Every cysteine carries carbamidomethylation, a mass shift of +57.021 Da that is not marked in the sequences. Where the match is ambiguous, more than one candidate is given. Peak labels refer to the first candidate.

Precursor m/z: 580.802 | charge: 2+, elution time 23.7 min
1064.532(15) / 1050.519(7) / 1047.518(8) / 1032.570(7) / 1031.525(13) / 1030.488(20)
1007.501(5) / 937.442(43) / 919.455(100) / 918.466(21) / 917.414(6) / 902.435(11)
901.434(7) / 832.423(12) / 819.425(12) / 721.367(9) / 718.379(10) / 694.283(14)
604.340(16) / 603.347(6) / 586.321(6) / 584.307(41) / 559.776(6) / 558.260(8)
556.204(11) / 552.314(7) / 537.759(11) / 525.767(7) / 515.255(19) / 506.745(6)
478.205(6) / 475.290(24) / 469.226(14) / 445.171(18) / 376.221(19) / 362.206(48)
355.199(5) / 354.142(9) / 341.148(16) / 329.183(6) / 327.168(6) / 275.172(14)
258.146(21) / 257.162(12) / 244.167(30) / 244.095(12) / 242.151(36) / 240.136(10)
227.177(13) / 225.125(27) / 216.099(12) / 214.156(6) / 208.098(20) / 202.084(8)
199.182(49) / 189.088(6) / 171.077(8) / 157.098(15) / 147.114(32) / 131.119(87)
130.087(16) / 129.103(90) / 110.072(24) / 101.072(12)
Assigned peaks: {"147.114": "y1 +K", "275.172": "y2 +Q", "362.206": "y3 +S", "475.290": "y4 +L", "604.340": "y5 +E", "718.379": "y6 +N", "832.423": "y7 +N", "919.455": "y8 +S", "1047.518": "y9 +Q", "242.151": "b2 +LQ", "329.183": "b3 +S", "129.103": "y1-H2O", "130.087": "y1-NH3", "257.162": "y2-H2O", "258.146": "y2-NH3", "586.321": "y5-H2O", "902.435": "y8-NH3", "1030.488": "y9-NH3", "515.255": "y9-H2O++", "225.125": "b2-NH3", "214.156": "a2", "445.171": "int(SNNE)", "101.072": "Q immonium"}
Top hit: LQSNNELSQK (0.99)
Mods: none
Chemical formula: C47H81N15O19
Calculated monoisotopic mass: 1159.5833 Da
Explained intensity: 47%
Bonds covered: 9 of 9
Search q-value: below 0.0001
Source protein: V-type ATPase assembly factor PKR1 (CAALFM_CR03430WA, A0A1D8PSF9)
Location: 73-82
Protein's organism: Candida albicans

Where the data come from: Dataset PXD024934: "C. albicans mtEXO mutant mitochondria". Species sampled: Candida albicans. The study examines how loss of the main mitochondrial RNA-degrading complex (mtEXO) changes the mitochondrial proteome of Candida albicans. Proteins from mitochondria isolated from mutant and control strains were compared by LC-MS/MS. Sample details: material: isolated mitochondria; extract: FASP trypsin digest. enzyme=trypsin. The mass spectrometer used was LTQ Orbitrap Elite, with HCD as the fragmentation method.